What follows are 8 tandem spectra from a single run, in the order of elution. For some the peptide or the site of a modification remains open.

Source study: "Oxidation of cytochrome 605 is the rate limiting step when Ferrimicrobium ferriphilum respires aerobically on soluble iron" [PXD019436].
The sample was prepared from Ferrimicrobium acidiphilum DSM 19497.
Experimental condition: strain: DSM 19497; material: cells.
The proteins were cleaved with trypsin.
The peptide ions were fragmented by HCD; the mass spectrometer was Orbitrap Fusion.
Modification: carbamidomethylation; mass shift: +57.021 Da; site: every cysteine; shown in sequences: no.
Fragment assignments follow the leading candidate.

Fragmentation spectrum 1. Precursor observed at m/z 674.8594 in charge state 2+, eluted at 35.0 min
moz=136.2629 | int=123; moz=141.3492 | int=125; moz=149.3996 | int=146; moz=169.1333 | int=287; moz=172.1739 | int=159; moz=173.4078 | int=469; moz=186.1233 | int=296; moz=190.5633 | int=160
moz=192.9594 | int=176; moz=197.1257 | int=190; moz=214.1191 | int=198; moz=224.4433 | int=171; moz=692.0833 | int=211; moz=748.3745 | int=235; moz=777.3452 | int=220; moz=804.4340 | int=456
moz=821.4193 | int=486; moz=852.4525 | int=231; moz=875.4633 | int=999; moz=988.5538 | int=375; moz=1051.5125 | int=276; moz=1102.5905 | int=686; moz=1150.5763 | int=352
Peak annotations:
b7	804.43
b8 +A	875.46
b9 +I	988.55
b10 +N	1102.59
Top hit: LHPEVEVAINVE - 75%

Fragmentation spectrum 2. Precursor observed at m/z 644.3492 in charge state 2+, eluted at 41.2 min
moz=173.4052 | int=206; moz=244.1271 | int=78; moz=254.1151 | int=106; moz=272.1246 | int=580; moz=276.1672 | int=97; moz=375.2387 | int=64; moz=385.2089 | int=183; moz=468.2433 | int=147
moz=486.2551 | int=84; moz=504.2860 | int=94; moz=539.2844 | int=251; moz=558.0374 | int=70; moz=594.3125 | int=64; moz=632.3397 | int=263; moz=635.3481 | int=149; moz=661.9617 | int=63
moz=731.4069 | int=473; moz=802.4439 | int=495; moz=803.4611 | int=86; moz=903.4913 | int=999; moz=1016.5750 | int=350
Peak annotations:
y2 +TR	276.17
y3 +V	375.24
y5 +QE	632.34
y6 +V	731.41
y7 +A	802.44
y8 +T	903.49
y9 +L	1016.58
b3 +[Formyl]-GSV	272.12
b4 +L	385.21
b5 +T	486.26
b3-H2O	254.12
b5-H2O	468.24
b6-H2O	539.28
a3	244.13
parent-H2O^2	635.35
Top hit: [Formyl]-GSVLTAVQEVTR - 90%
Calculated monoisotopic mass: 1286.6830 Da
Matched intensity: 88%
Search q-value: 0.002
Protein's organism: Ferrimicrobium acidiphilum
Order not fixed by the main ion series: G1-V3, Q8-E9, T11-R12

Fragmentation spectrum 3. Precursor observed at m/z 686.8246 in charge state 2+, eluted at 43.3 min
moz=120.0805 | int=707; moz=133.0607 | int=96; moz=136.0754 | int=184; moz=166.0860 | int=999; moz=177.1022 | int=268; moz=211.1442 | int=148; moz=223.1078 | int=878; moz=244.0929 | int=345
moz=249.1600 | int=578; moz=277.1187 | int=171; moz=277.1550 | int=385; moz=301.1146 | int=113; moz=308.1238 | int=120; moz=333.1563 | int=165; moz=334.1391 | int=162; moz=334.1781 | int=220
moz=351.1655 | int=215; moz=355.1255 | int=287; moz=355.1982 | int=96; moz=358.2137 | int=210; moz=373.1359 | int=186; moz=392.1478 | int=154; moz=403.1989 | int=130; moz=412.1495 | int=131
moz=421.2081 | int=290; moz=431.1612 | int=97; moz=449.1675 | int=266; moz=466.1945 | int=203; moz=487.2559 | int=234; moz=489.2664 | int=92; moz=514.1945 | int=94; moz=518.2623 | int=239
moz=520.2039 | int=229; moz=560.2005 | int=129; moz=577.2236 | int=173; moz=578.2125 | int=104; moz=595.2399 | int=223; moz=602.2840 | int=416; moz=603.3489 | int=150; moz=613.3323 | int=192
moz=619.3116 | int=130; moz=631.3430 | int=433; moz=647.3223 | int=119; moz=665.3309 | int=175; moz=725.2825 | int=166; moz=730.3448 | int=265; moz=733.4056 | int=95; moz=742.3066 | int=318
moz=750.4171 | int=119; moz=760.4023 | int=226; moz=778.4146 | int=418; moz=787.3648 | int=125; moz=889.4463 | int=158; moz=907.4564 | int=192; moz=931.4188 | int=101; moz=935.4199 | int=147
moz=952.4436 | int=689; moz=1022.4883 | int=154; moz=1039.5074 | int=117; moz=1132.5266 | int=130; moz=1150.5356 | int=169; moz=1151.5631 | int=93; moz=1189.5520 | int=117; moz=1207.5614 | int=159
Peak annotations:
y1 +F	166.09
y2 +G	223.11
y3 +Q	351.17
y4 +D	466.19
y5 +E	595.24
y6 +F	742.31
y8 +PL	952.44
b2 +IY	277.16
b3 +G	334.18
b4 +S	421.21
b5 +P	518.26
b6 +L	631.34
b7 +F	778.41
b8 +E	907.46
b9 +D	1022.49
b10 +Q	1150.54
b11 +G	1207.56
y3-H2O	333.16
y3-NH3	334.14
y4-NH3	449.17
y5-H2O	577.22
y5-NH3	578.21
y6-NH3	725.28
y8-NH3	935.42
b4-H2O	403.20
b6-H2O	613.33
b7-H2O	760.40
b8-H2O	889.45
b10-H2O	1132.53
b11-H2O	1189.55
a2	249.16
a6	603.35
a7	750.42
internal PL	211.14
internal DQ	244.09
internal FE	277.12
internal DQG	301.11
internal YGS	308.12
internal EDQ-H2O	355.13
internal GSPL	355.20
internal PLF	358.21
internal EDQ	373.14
internal FED	392.15
internal PLFE	487.26
internal FEDQ	520.20
internal PLFED	602.28
internal PLFEDQ	730.34
imm F	120.08
imm Y	136.08
Top hit: IYGSPLFEDQGF - 99%
Calculated monoisotopic mass: 1371.6347 Da
Matched intensity: 88%
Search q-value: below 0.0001
Protein's organism: Ferrimicrobium acidiphilum
Cleavage: one end was not made by the enzyme
Order not fixed by the main ion series: I1-Y2

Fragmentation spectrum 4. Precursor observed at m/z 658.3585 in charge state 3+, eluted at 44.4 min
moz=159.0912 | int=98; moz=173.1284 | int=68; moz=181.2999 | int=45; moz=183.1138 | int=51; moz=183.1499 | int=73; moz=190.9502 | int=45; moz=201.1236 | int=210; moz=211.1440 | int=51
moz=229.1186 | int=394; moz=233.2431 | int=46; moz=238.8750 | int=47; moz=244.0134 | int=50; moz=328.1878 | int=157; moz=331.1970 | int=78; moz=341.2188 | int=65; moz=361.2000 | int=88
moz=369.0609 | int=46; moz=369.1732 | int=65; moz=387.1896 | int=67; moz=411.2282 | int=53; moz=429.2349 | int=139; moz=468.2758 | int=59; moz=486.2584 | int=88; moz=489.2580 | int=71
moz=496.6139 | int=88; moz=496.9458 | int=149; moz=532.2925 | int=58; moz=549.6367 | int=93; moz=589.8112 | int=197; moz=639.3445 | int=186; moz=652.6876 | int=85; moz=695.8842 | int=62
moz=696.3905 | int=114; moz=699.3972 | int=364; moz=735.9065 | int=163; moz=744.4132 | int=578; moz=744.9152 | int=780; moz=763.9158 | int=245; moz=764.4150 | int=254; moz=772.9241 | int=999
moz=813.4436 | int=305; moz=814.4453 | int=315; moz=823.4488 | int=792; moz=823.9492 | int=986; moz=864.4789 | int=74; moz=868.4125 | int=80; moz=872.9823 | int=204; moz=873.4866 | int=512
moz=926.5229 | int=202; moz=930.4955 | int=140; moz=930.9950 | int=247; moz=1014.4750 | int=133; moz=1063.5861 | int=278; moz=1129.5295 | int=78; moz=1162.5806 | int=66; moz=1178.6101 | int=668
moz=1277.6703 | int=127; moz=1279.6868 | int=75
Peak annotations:
y2 +WR	361.20
y3 +Q	489.26
y5 +PL	699.40
y6 +N	813.44
y7 +L	926.52
y8 +H	1063.59
y8^2	532.29
y9 +N[Deamidated]	1178.61
y9^2	589.81
y10 +V	1277.67
y10^2	639.34
y11^2 +L	695.88
y12^2 +P	744.41
y13^2 +G	772.92
y14^2 +T	823.45
y15^2 +V	872.98
y16^2 +D	930.50
b2 +LD	229.12
b3 +V	328.19
b4 +T	429.23
b5 +G	486.26
b7 +PL	696.39
y12-NH3^2	735.91
y13-NH3^2	764.42
y14-H2O^2	814.45
b4-H2O	411.23
a2	201.12
parent-NH3^3	652.69
internal PL-CO	183.15
internal PL	211.14
imm W	159.09
y12^2 isotope	744.92
y14^2 isotope	823.95
y16^2 isotope	931.00
Top hit: LDVTGPLVN[Deamidated]HLNPLQWR - 99%
Calculated monoisotopic mass: 1972.0530 Da
Matched intensity: 80%
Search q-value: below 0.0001
Protein's organism: Ferrimicrobium acidiphilum
Order not fixed by the main ion series: P13-L14, W16-R17

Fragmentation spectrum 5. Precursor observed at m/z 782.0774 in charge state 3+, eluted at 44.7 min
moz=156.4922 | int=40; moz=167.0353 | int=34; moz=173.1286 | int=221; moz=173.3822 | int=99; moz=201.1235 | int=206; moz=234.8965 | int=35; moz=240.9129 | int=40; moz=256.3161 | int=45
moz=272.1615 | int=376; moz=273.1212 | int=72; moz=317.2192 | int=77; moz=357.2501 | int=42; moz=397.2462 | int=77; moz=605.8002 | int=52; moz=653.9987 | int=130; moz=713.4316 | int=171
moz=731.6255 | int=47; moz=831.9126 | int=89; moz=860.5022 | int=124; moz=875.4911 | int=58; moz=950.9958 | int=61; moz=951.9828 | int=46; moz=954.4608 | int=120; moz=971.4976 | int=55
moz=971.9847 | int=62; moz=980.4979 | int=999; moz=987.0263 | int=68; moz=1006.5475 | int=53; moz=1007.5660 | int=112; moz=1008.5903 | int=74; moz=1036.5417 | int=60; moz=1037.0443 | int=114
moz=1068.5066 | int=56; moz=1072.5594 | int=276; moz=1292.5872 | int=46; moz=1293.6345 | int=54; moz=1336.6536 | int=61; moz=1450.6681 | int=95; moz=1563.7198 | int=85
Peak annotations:
y3 +GIK	317.22
y8	954.46
y9 +N	1068.51
y11 +SH	1292.59
y13 +SA	1450.67
y15^2 +VI	831.91
y18^2 +PTV	980.50
y19^2 +L	1037.04
y20^2 +A	1072.56
b2 +SL	201.12
b3 +A	272.16
y18-H2O^2	971.50
y18-NH3^2	971.98
a2	173.13
internal PTVV	397.25
Top hit: SLALPTVVISASHNPYFDN[Deamidated]GIK - 85%
Calculated monoisotopic mass: 2343.2111 Da
Matched intensity: 63%
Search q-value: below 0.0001
Protein's organism: Ferrimicrobium acidiphilum
Order not fixed by the main ion series: S1-L2, P5-V7, V8-I9, S10-A11, S12-H13, P15-N19, G20-K22

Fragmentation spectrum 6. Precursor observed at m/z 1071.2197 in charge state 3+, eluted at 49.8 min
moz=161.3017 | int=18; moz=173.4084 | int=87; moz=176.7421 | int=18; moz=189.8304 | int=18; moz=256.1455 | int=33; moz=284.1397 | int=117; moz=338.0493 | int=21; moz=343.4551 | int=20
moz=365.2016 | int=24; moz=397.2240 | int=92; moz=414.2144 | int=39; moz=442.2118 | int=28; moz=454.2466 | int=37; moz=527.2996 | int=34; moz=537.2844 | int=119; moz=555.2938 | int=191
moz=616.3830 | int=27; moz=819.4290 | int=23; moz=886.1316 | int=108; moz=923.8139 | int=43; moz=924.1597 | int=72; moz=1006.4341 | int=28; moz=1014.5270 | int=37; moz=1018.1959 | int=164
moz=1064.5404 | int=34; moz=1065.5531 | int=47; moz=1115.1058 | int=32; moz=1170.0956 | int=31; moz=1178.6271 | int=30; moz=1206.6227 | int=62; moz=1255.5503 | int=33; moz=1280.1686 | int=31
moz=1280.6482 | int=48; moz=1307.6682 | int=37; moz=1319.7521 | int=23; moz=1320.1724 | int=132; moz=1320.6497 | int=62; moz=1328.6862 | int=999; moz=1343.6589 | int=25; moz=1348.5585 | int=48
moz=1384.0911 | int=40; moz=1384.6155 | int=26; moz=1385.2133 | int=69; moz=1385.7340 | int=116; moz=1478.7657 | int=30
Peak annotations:
y5	616.38
y19^2	1064.54
y22^2 +GQV	1206.62
y23^2 +F	1280.17
y24^2 +P	1328.69
y25^2 +L	1385.21
y27^3 +PW	1018.20
b4	442.21
b5 +L	555.29
y24-NH3^2	1320.17
b5-H2O	537.28
b10-H2O	1065.55
a4	414.21
a5	527.30
internal PW-CO	256.15
internal PW	284.14
internal PWL	397.22
Top hit: GTPWLPFGQVTTSVETQLADEHSILNLTR with an M+1 precursor - 60%

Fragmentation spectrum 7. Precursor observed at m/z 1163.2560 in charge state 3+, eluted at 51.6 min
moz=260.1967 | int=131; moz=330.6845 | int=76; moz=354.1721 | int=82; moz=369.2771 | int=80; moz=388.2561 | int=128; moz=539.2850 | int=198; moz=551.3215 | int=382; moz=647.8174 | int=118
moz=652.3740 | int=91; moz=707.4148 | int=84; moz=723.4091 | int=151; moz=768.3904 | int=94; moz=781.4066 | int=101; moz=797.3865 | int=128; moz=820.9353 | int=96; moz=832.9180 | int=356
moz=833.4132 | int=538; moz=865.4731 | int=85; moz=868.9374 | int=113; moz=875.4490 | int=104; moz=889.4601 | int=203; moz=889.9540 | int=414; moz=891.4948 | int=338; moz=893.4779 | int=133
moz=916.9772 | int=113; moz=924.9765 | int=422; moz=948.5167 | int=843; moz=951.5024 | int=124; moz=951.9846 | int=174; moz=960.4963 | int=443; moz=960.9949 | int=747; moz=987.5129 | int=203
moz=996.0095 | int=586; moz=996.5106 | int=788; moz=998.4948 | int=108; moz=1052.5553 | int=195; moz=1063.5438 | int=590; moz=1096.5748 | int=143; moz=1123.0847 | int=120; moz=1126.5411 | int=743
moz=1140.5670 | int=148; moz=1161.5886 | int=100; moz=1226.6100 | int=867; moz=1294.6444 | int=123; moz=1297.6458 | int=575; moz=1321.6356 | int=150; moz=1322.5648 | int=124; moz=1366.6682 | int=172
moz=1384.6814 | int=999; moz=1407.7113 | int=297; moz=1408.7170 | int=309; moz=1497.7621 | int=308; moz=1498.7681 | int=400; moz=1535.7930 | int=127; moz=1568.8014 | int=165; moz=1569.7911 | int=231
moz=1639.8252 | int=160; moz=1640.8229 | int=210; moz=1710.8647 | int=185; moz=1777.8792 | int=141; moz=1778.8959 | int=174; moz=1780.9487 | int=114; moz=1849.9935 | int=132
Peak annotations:
y2 +LK	260.20
y3 +Q	388.26
y4 +Y	551.32
y6 +GV	707.41
y8 +PS	891.49
y9 +G	948.52
y10 +D	1063.54
y11 +Y	1226.61
y12 +A	1297.65
y13 +S	1384.68
y14 +I	1497.76
y15 +A	1568.80
y16 +A	1639.83
y17 +A	1710.86
b8	797.39
b11 +SLE	1126.54
b13 +PA	1294.64
b13^2	647.82
b14 +I	1407.71
b15 +Q	1535.79
b15^2	768.39
b16^2 +E	832.92
b17 +I	1777.88
b17^2	889.46
b18^2 +A	924.98
b19^2 +A	960.50
b20^2 +A	996.01
b21^2 +I	1052.56
y13-H2O	1366.67
b19-H2O^2	951.50
b19-NH3^2	951.98
b20-NH3^2	987.51
b23-NH3^2	1123.08
internal PAIQE	539.29
b16^2 isotope	833.41
b17^2 isotope	889.95
b19^2 isotope	960.99
b20^2 isotope	996.51
b14 isotope	1408.72
y14 isotope	1498.77
y16 isotope	1640.82
b17 isotope	1778.90
Top hit: SLESVHSGSLEPAIQEIAAAISAYDGPSGVYQLK - 99%
Calculated monoisotopic mass: 3486.7518 Da
Matched intensity: 85%
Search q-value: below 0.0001
Protein's organism: Ferrimicrobium acidiphilum
Cleavage: one end was not made by the enzyme
Order not fixed by the main ion series: S1-G8, S9-E11, P12-A13, P27-S28, G29-V30, L33-K34

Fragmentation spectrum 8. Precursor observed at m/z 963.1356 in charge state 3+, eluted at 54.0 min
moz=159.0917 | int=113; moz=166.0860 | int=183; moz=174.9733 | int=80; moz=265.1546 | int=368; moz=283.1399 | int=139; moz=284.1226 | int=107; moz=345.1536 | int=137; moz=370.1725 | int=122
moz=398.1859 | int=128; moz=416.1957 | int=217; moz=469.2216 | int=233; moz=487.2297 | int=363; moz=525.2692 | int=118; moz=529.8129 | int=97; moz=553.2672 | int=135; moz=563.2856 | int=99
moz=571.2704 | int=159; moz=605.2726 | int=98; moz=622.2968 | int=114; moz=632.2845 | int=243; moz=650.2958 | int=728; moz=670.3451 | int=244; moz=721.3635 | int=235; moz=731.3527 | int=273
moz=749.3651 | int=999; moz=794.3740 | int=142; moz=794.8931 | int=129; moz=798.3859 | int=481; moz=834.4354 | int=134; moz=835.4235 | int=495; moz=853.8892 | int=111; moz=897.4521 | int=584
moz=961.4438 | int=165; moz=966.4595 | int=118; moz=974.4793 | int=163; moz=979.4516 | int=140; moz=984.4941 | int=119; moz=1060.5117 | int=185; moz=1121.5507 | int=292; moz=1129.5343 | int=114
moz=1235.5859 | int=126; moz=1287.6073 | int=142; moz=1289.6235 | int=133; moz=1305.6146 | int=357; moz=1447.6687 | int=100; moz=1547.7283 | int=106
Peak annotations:
y1 +F	166.09
y2 +V	265.15
y8	834.44
b3 +SAW	345.15
b4 +A	416.20
b5 +A	487.23
b6 +Y	650.30
b7 +V	749.37
b10 +PGA	974.48
b11 +F	1121.55
b14 +PDN	1447.67
b4-H2O	398.19
b5-H2O	469.22
b6-H2O	632.28
b7-H2O	731.35
a6	622.30
internal APN	283.14
internal SAPN	370.17
internal PDNVV	525.27
imm W	159.09
Top hit: SAWAAYVPGAFPDNVVSYSAPNASTVVF - 90%
Calculated monoisotopic mass: 2886.3865 Da
Matched intensity: 51%
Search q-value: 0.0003
Protein's organism: Ferrimicrobium acidiphilum
Cleavage: one end was not made by the enzyme
Order not fixed by the main ion series: S1-W3, P8-A10, P12-N14, V15-A20, P21-V26